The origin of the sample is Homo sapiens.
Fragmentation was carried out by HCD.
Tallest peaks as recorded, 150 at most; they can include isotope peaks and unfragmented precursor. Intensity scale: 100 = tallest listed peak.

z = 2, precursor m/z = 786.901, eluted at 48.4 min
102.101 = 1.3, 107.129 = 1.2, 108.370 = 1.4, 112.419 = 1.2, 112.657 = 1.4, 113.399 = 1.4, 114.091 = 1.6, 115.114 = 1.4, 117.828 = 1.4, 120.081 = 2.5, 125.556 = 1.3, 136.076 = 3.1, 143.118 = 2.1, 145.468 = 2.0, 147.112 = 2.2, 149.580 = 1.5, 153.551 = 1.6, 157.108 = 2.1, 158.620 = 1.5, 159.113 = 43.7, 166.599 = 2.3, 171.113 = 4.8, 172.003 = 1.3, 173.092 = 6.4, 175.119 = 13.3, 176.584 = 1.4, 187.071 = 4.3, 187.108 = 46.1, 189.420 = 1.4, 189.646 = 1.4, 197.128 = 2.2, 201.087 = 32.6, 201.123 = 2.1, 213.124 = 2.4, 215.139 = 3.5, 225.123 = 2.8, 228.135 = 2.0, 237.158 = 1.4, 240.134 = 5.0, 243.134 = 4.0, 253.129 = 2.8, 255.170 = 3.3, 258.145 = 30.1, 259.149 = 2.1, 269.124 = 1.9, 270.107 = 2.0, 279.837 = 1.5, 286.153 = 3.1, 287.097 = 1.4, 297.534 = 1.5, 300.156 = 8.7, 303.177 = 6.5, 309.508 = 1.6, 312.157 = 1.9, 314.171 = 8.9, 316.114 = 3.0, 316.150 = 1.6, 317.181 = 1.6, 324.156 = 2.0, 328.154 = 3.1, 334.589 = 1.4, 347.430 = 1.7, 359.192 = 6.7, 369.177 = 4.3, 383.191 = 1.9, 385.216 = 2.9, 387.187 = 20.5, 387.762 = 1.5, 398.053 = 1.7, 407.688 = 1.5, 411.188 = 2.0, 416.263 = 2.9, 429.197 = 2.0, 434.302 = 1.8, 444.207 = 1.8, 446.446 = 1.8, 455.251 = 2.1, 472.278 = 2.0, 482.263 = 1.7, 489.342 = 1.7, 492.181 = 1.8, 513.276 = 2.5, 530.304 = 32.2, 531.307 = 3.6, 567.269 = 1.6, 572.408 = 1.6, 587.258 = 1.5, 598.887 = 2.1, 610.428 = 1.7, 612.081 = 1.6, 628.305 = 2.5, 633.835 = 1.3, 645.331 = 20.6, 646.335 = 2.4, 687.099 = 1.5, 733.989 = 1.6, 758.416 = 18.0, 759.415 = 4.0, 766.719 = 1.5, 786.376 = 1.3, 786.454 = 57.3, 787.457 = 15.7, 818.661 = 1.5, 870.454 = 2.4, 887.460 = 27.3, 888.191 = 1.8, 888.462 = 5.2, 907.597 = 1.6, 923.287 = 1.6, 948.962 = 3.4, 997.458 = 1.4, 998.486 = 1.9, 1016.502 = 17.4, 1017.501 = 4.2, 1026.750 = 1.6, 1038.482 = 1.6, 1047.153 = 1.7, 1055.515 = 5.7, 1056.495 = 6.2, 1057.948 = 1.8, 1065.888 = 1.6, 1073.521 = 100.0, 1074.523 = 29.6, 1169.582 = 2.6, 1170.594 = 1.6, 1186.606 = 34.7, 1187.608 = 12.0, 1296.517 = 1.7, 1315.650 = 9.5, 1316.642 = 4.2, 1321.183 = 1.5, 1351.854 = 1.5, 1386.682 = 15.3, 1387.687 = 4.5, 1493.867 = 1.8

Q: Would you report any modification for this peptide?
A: Yes. Modification entry: deamidation on Q8.

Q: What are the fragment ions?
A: 143.12 -> internal VA-CO, 157.11 -> y1-H2O, 159.11 -> a2, 171.11 -> internal VA, 173.09 -> internal AE-CO, 175.12 -> y1, 187.07 -> internal GE, 187.11 -> b2, 201.09 -> internal AE, 215.14 -> internal EL-CO, 225.12 -> internal EL-H2O, 228.14 -> internal NL, 240.13 -> b3-H2O, 243.13 -> internal EL, 258.15 -> b3, 259.15 -> b3 iso1, 286.15 -> y2-NH3, 300.16 -> internal VAE, 303.18 -> y2, 314.17 -> internal AEL, 316.11 -> internal GEQ[+0.9840], 359.19 -> a4, 369.18 -> b4-H2O, 387.19 -> b4, 416.26 -> y3, 429.20 -> internal ELGE, 482.26 -> b5-H2O, 513.28 -> y4-NH3, 530.30 -> y4, 531.31 -> y4 iso1, 628.31 -> y5-NH3, 645.33 -> y5, 646.34 -> y5 iso1, 758.42 -> y6, 759.42 -> y6 iso1, 887.46 -> y7, 888.46 -> y7 iso1, 998.49 -> y8-H2O, 1016.50 -> y8, 1017.50 -> y8 iso1, 1055.52 -> y9-H2O, 1056.50 -> y9-NH3, 1073.52 -> y9, 1074.52 -> y9 iso1, 1169.58 -> y10-NH3, 1170.59 -> y10-NH3 iso1, 1186.61 -> y10, 1187.61 -> y10 iso1, 1315.65 -> y11, 1386.68 -> y12, 1387.69 -> y12 iso1

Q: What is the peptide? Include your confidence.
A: SVAELGEQ[+0.9840]IDNLQR
ID confidence: 99%

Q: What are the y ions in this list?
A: y1, y2, y3, y4, y5, y6, y7, y8, y9, y10, y11 and y12.